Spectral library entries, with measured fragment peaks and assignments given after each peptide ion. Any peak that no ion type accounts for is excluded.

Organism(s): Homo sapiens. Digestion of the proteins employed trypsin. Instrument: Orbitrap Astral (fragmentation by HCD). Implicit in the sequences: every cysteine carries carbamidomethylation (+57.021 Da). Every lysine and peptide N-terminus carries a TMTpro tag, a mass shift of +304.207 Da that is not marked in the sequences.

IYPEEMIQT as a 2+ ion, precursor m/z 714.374
230.113	31	y2-18
231.100	16	y2-17
248.123	24	y2
343.195	21	y3-18
356.143	16	internal PEE
390.301	19	a1
418.297	48	b1
581.368	100	b2
807.457	48	b4
936.497	76	b5
1067.547	24	b6
P(correct): 0.99

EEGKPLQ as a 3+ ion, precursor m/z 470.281
147.076	35	y1
183.149	31	internal PL-28
211.144	12	internal PL
243.134	2	y2-17
260.160	8	y2
305.215	14	tag ion
339.202	2	y3-18
357.213	17	y3
434.257	8	b1
490.331	2	internal GK
517.812	7	b4-18(2+)
526.815	100	b4(2+)
563.299	4	b2
575.339	4	b5(2+)
620.322	4	b3
631.883	30	b6(2+)
P(correct): 0.99

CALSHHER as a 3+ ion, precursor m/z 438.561
110.071	100	imm(H)
175.118	50	y1
221.113	11	y3(2+)
267.110	13	internal HE
289.643	14	y4(2+)
304.163	21	y2
305.213	11	tag ion
333.160	10	y5(2+)
424.191	9	y3-17
441.221	53	y3
465.244	59	b1
536.281	49	b2
578.279	43	y4
621.367	7	a3
647.297	7	y5-18
649.367	22	b3
665.308	32	y5
718.394	8	b4-18
736.396	20	b4
849.429	10	y7
P(correct): 0.99